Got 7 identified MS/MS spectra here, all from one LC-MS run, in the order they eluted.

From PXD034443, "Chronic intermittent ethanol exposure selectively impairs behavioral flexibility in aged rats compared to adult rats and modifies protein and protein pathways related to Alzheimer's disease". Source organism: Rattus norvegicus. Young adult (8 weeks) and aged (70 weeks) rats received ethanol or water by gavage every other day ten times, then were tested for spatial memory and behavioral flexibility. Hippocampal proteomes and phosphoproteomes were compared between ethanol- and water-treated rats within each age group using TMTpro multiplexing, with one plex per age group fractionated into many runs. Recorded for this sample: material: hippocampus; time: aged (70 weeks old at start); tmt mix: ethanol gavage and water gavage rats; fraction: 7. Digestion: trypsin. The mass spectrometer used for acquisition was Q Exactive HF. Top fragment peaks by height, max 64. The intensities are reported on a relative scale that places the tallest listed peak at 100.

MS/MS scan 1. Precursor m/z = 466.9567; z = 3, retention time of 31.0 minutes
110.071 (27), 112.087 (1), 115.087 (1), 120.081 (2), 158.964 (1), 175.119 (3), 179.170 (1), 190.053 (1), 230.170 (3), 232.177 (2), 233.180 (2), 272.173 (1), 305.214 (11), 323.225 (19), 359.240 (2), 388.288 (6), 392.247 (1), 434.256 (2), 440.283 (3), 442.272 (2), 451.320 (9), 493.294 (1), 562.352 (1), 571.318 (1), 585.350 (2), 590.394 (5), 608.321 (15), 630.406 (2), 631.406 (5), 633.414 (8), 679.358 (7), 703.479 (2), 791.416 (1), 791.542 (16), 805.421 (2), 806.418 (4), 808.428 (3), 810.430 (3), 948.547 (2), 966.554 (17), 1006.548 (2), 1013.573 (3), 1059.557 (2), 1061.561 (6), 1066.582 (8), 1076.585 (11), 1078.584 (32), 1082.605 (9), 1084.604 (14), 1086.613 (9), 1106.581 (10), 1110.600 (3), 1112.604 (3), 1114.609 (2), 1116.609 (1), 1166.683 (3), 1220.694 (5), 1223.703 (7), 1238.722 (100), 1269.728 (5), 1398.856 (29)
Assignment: (tmtpro)-STDALRK(tmtpro) 90%
Modifications: a TMTpro tag on the N-terminus and a TMTpro tag on K7
Formula: C48[13C]14H109N13[15N]4O18
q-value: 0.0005
Organism: Rattus norvegicus
Residues the ladder does not order: L5-R6
Fragment assignments: imm R-NH3 = 112.09; intact tag = 305.21; b(1) = 392.25; y(1) = 451.32; b(2) = 493.29; y(2)-NH3 = 590.39; b(3) = 608.32; b(4) = 679.36; y(3)-NH3 = 703.48; y(4) = 791.54; b(6) = 948.55; parent = 1398.86

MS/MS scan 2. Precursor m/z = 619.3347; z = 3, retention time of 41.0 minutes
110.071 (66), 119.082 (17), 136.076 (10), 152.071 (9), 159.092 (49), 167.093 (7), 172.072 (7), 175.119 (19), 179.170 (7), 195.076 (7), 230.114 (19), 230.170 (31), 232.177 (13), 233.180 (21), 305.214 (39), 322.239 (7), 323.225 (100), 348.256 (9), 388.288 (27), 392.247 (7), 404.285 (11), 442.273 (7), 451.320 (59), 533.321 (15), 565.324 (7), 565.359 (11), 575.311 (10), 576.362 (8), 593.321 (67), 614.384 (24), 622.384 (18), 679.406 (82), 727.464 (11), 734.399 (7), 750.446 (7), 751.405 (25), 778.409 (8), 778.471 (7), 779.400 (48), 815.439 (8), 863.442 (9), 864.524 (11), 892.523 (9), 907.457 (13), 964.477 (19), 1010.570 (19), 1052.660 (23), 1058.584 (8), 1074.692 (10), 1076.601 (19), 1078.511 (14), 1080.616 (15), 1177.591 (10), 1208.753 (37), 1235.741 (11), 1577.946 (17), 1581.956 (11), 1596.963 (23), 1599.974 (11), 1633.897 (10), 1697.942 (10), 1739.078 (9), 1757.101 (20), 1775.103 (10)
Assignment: (tmtpro)-SNSWQGNVGGNK(tmtpro) 99%
Modifications: a TMTpro tag on the N-terminus and a TMTpro tag on K12
Formula: C67[13C]14H128N20[15N]4O25
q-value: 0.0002
Residues the ladder does not order: N2-S3
Fragment assignments: imm W = 159.09; intact tag = 305.21; b(1) = 392.25; y(1) = 451.32; a(3) = 565.32; y(2) = 565.36; b(3)-H2O = 575.31; b(3) = 593.32; y(3) = 622.38; y(4) = 679.41; a(4) = 751.41; y(5) = 778.47; b(4) = 779.40; y(6) = 892.52; b(5) = 907.46; b(6) = 964.48; b(8) = 1177.59

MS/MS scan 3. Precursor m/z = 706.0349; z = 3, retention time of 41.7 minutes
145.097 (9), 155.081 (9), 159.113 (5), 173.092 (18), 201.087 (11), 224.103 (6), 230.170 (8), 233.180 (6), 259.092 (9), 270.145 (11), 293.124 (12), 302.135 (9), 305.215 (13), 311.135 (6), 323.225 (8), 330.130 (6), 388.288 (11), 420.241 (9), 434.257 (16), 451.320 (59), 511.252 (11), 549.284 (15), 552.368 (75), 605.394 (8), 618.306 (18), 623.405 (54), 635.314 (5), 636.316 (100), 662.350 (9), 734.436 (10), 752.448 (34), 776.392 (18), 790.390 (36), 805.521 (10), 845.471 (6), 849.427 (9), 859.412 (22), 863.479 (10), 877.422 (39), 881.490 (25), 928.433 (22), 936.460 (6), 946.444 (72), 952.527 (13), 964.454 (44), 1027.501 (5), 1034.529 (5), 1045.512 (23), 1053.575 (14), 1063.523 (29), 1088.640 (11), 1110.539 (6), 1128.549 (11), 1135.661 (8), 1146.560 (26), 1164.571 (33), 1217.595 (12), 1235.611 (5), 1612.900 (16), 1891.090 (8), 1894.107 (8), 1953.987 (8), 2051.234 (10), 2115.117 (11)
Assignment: (tmtpro)-DESPGSSVTAEEATK(tmtpro) 99%
Modifications: a TMTpro tag on the N-terminus and a TMTpro tag on K15
Formula: C76[13C]14H148N18[15N]4O35
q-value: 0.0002
Residues the ladder does not order: P4-G5
Fragment assignments: TA-CO internal = 145.10; PG internal = 155.08; TA internal = 173.09; AE internal = 201.09; EE internal = 259.09; TAE internal = 302.14; intact tag = 305.22; AEE internal = 330.13; b(1) = 420.24; y(1) = 451.32; b(2) = 549.28; y(2) = 552.37; y(3)-H2O = 605.39; b(3)-H2O = 618.31; y(3) = 623.41; b(3) = 636.32; y(4)-H2O = 734.44; y(4) = 752.45; b(5) = 790.39; a(6) = 849.43; b(6)-H2O = 859.41; y(5)-H2O = 863.48; b(6) = 877.42; y(5) = 881.49; a(7) = 936.46; b(7)-H2O = 946.44; y(6) = 952.53; b(7) = 964.45; b(8)-H2O = 1045.51; y(7) = 1053.58; b(8) = 1063.52; b(9)-H2O = 1146.56; b(9) = 1164.57; b(10)-H2O = 1217.60; b(10) = 1235.61

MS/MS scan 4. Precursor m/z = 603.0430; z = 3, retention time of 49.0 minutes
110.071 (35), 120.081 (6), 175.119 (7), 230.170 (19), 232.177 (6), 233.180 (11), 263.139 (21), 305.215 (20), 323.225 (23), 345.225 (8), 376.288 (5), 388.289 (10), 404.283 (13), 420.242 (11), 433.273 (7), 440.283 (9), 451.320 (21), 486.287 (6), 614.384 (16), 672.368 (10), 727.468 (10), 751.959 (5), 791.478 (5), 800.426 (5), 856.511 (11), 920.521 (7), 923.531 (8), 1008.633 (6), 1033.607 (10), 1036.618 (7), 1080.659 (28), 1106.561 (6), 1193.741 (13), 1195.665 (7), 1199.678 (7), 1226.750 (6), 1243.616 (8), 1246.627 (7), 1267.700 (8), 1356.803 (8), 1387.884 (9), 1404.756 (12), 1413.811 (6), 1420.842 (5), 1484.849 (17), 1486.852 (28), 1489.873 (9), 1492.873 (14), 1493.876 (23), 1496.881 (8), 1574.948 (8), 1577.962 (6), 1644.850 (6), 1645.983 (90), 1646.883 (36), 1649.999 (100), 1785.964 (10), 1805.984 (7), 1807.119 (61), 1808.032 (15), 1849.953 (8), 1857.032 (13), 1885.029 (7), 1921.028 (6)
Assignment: (tmtpro)-DK(tmtpro)VEIYK(tmtpro) 90%
Modifications: a TMTpro tag on the N-terminus, a TMTpro tag on K2 and a TMTpro tag on K7
Formula: C65[13C]21H142N12[15N]6O22
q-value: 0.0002
Organism: Rattus norvegicus
Residues the ladder does not order: K2-V3
Fragment assignments: intact tag = 305.22; b(1) = 420.24; y(1) = 451.32; y(2) = 614.38; y(3) = 727.47; y(4) = 856.51; b(4) = 1080.66; b(5) = 1193.74; b(6) = 1356.80; y(6) = 1387.88; parent = 1807.12

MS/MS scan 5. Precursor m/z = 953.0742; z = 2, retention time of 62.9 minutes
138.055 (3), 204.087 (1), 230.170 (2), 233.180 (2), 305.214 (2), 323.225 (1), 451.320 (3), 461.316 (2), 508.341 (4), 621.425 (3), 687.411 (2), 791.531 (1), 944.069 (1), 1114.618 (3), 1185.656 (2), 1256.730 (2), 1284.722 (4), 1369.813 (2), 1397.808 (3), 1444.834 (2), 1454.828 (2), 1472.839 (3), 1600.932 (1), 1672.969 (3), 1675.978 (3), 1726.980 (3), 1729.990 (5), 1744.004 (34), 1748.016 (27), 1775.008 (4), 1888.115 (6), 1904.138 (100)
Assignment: (tmtpro)-RPEQAVEAVLGK(tmtpro) 90%
Modifications: a TMTpro tag on the N-terminus and a TMTpro tag on K12
Formula: C72[13C]14H147N19[15N]4O24
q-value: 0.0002
Organism: Rattus norvegicus
Residues the ladder does not order: P2-E3, Q4-E7
Fragment assignments: intact tag = 305.21; y(1) = 451.32; b(1) = 461.32; y(2) = 508.34; y(3) = 621.43; b(3) = 687.41; y(5) = 791.53; parent-H2O^2 = 944.07; b(7) = 1114.62; b(8) = 1185.66; a(9) = 1256.73; b(9) = 1284.72; a(10) = 1369.81; b(10) = 1397.81; y(11) = 1444.83; b(11) = 1454.83

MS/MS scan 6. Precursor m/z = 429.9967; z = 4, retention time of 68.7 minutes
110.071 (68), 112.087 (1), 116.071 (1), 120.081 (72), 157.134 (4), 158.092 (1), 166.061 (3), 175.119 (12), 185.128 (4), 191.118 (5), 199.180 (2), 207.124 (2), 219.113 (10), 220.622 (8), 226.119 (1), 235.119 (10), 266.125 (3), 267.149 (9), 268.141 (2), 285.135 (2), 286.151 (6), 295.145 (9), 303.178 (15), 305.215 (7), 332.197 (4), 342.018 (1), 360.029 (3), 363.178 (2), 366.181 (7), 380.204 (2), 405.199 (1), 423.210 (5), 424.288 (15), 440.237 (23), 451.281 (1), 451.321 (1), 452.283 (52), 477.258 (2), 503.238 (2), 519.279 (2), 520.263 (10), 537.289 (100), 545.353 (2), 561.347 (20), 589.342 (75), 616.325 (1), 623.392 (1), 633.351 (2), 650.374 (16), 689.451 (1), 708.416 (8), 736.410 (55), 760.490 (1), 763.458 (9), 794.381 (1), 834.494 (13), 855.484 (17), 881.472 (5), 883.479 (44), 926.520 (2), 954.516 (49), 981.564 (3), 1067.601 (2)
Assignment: (tmtpro)-FHFFALLPHQR 99%
Modifications: a TMTpro tag on the N-terminus
Formula: C78[13C]7H122N20[15N]2O16
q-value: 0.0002
Residues the ladder does not order: none
Fragment assignments: imm H = 110.07; imm R-NH3 = 112.09; imm F = 120.08; AL-CO internal = 157.13; y(1)-NH3 = 158.09; y(1) = 175.12; AL internal = 185.13; FA-CO internal = 191.12; PH-CO internal = 207.12; FA internal = 219.11; y(3)^2 = 220.62; PH internal = 235.12; HQ internal = 266.13; FF-CO internal = 267.15; HF internal = 285.14; y(2)-NH3 = 286.15; FF internal = 295.15; y(2) = 303.18; intact tag = 305.22; FAL internal = 332.20; PHQ internal = 363.18; FFA internal = 366.18; y(3)-NH3 = 423.21; a(1) = 424.29; y(3) = 440.24; b(1) = 452.28; HFFA internal = 503.24; y(4)-H2O = 519.28; y(4)-NH3 = 520.26; y(4) = 537.29; a(2) = 561.35; b(2) = 589.34; y(10)^2 = 633.35; y(5) = 650.37; a(3) = 708.42; b(3) = 736.41; y(6) = 763.46; y(7) = 834.49; a(4) = 855.48; b(4) = 883.48; a(5) = 926.52; b(5) = 954.52; y(8) = 981.56; b(6) = 1067.60

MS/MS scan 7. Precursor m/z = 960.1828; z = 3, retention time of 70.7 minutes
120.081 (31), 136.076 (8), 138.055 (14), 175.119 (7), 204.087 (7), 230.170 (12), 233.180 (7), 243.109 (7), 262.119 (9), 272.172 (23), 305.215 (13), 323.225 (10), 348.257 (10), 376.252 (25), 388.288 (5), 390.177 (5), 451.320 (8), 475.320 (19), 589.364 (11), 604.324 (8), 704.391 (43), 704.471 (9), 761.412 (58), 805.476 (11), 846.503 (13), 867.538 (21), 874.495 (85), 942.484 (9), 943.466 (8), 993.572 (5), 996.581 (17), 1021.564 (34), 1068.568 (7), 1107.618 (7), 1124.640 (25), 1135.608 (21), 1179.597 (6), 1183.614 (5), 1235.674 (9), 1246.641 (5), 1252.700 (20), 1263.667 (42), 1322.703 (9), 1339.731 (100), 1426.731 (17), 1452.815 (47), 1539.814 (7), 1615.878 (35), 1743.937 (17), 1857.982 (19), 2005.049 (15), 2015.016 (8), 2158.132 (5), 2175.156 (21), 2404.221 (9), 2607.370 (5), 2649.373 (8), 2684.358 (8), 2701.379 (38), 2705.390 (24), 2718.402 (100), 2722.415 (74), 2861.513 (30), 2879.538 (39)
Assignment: (tmtpro)-AVNDGLFNQYISQQEYK(tmtpro)PR 99%
Modifications: a TMTpro tag on the N-terminus and a TMTpro tag on K17
Formula: C117[13C]14H202N30[15N]4O38
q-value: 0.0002
Organism: Rattus norvegicus
Residues the ladder does not order: none
Fragment assignments: imm F = 120.08; imm Y = 136.08; y(1) = 175.12; NQ internal = 243.11; FN internal = 262.12; y(2) = 272.17; intact tag = 305.22; a(1) = 348.26; b(1) = 376.25; FNQ internal = 390.18; b(2) = 475.32; b(3) = 589.36; b(4) = 704.39; y(3) = 704.47; b(5) = 761.41; a(6) = 846.50; y(4) = 867.54; b(6) = 874.50; a(7) = 993.57; y(5) = 996.58; b(7) = 1021.56; y(6)-NH3 = 1107.62; y(6) = 1124.64; b(8) = 1135.61; y(7)-NH3 = 1235.67; b(9)-NH3 = 1246.64; y(7) = 1252.70; b(9) = 1263.67; y(8)-NH3 = 1322.70; y(8) = 1339.73; b(10) = 1426.73; y(9) = 1452.82; b(11) = 1539.81; y(10) = 1615.88; y(11) = 1743.94; y(12) = 1857.98; y(13) = 2005.05; y(15)-NH3 = 2158.13; y(15) = 2175.16; y(17) = 2404.22; b(17) = 2607.37